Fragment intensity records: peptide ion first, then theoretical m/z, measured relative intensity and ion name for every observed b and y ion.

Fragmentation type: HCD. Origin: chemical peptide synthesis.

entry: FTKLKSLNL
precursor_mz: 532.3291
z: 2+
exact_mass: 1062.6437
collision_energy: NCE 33
mass_to_charge: [815.535, 687.440, 574.356, 246.145, 249.123, 408.271, 458.795, 490.302, 916.583, 132.102, 818.513, 466.782, 377.218, 618.397, 705.429, 932.556, 409.760, 353.218, 446.261]
int: [10000, 8901, 5498, 4399, 4399, 3701, 3701, 3701, 3000, 2900, 2400, 1400, 1100, 1100, 1100, 1100, 700, 600, 600]
ion: ["y7", "y6", "y5", "y2", "b2", "y7^2", "y8^2", "b4", "y8", "y1", "b7", "b8^2", "b3", "b5", "b6", "b8", "b7^2", "b6^2", "y4"]

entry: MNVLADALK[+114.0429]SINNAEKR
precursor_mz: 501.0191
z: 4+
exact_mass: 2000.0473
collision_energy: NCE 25
mass_to_charge: [772.413, 828.955, 552.972, 587.320, 246.091, 515.278, 466.251, 736.894, 585.995, 453.256, 643.862, 345.159, 679.381, 624.010, 391.883, 429.577, 491.599, 715.344, 731.379, 303.214, 422.735, 458.243, 366.193, 432.257, 617.337, 931.496, 503.294, 175.119, 529.280, 309.172, 579.303, 878.489]
int: [10000, 7202, 5801, 5698, 5000, 4800, 4500, 4299, 3401, 2700, 2000, 1899, 1899, 1801, 1500, 1500, 1100, 800, 700, 500, 500, 500, 400, 400, 400, 400, 300, 200, 200, 100, 100, 100]
ion: ["y13^2", "y14^2", "y14^3", "y9^2", "b2", "y13^3", "y8^2", "y12^2", "y15^3", "y11^3", "y10^2", "b3", "y11^2", "y16^3", "y9^3", "y10^3", "y12^3", "b7", "y6", "y2", "y7^2", "b4", "y6^2", "y3", "y5", "y8", "y4", "y1", "b5", "y5^2", "b10^2", "y15^2"]

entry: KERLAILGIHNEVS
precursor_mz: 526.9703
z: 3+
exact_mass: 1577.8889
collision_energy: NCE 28
mass_to_charge: [687.896, 737.430, 106.050, 356.229, 412.771, 566.353, 205.118, 623.375, 711.451, 526.790, 755.368, 598.367, 868.452, 299.687, 497.824, 585.263, 725.904, 994.641]
int: [10000, 5143, 3713, 2286, 2000, 2000, 1428, 1428, 1143, 857, 857, 571, 571, 286, 286, 286, 286, 286]
ion: ["b12^2", "b13^2", "y1", "b6^2", "b7^2", "b10^2", "y2", "b11^2", "b6", "y10^2", "y7", "b5", "y8", "b5^2", "b9^2", "y5", "y13^2", "b9"]

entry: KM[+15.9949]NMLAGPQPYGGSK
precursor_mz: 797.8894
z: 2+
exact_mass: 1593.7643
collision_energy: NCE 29
mass_to_charge: [608.304, 890.437, 961.474, 1074.558, 348.188, 1319.641, 705.342, 833.415, 634.305, 987.475, 1205.598, 521.221, 1466.677]
int: [10000, 9375, 9375, 4375, 3125, 3125, 2500, 2500, 1875, 1875, 1250, 625, 625]
ion: ["y6", "y9", "y10", "y11", "y4", "y13", "b6", "y8", "b5", "b9", "y12", "b4", "y14"]

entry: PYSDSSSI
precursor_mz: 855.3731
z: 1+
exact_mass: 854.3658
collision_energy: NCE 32
mass_to_charge: [261.123, 463.182, 348.155, 550.214, 637.246]
int: [10000, 8901, 5801, 4500, 1801]
ion: ["b2", "b4", "b3", "b5", "b6"]

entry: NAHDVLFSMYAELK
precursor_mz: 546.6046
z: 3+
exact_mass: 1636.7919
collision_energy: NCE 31
mass_to_charge: [623.340, 650.326, 537.242, 841.412, 460.277, 754.380, 438.173, 260.197, 797.394, 988.481, 884.426, 147.113, 389.239, 323.146, 312.174, 1015.467, 442.717, 269.124]
int: [10000, 8999, 7700, 7402, 3899, 3799, 3501, 2900, 2000, 1801, 1400, 1300, 1200, 800, 600, 400, 200, 100]
ion: ["y5", "b6", "b5", "y7", "y4", "y6", "b4", "y2", "b7", "y8", "b8", "y1", "y3", "b3", "y5^2", "b9", "b8^2", "b5^2"]

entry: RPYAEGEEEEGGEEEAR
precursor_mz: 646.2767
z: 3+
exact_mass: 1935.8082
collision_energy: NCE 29
mass_to_charge: [747.327, 932.411, 803.368, 876.369, 1061.453, 504.241, 690.305, 617.304, 246.156, 375.199, 466.709, 674.326, 633.284, 1005.412, 531.230, 175.119, 488.262, 595.752, 254.161, 402.188, 417.224, 1190.496, 374.167, 1134.455]
int: [10000, 4800, 4199, 3899, 3701, 2700, 2700, 1899, 1801, 1500, 1400, 1400, 1200, 1200, 900, 800, 800, 800, 600, 500, 500, 500, 400, 400]
ion: ["y7", "b8", "b7", "y8", "b9", "y4", "y6", "b5", "y2", "y3", "b8^2", "b6", "y5", "y9", "b9^2", "y1", "b4", "b10^2", "b2", "b7^2", "b3", "b10", "y7^2", "y10"]

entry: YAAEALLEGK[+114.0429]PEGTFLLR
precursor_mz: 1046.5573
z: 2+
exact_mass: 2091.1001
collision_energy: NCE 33
mass_to_charge: [932.520, 1231.679, 1360.722, 1473.806, 706.425, 506.225, 1586.890, 619.309, 1174.658, 235.108, 306.145, 1657.927, 175.119, 435.187, 732.393, 288.203, 1160.595]
int: [10000, 6299, 5601, 4099, 1700, 1500, 1400, 1200, 1200, 1100, 1100, 900, 800, 800, 600, 300, 300]
ion: ["y8", "y10", "y11", "y12", "y6", "b5", "y13", "b6", "y9", "b2", "b3", "y14", "y1", "b4", "b7", "y2", "b10"]

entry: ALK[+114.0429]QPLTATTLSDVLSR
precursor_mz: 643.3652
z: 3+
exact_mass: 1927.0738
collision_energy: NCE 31
mass_to_charge: [676.362, 789.446, 890.494, 991.542, 589.330, 474.303, 427.266, 555.325, 1163.627, 1062.579, 375.235, 185.128, 262.151, 765.462, 866.509, 937.547, 433.758, 175.119, 872.484, 395.227, 652.378, 687.385, 383.235, 570.325, 1038.594, 1139.642, 1373.763, 338.685, 496.275, 519.801, 670.383]
int: [10000, 5098, 4199, 2700, 2500, 1899, 1801, 1801, 1400, 1200, 1100, 1000, 900, 800, 800, 800, 700, 600, 500, 400, 400, 400, 300, 300, 300, 300, 300, 200, 200, 200, 200]
ion: ["y6", "y7", "y8", "y9", "y5", "y4", "b3", "b4", "y11", "y10", "y3", "b2", "y2", "b6", "b7", "b8", "b7^2", "y1", "y15^2", "y7^2", "b5", "y13^2", "b6^2", "b10^2", "b9", "b10", "y13", "y6^2", "y9^2", "b9^2", "b12^2"]

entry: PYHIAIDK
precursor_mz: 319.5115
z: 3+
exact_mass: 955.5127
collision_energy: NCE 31
mass_to_charge: [262.140, 398.182, 147.113, 446.261, 348.706, 375.224, 559.345, 582.303, 199.595, 511.266, 430.237, 291.655, 256.137, 696.404, 261.123]
int: [10000, 9800, 4800, 4399, 3201, 2500, 2000, 1400, 1100, 1100, 800, 700, 600, 400, 200]
ion: ["y2", "b3", "y1", "y4", "y6^2", "y3", "y5", "b5", "b3^2", "b4", "y7^2", "b5^2", "b4^2", "y6", "b2"]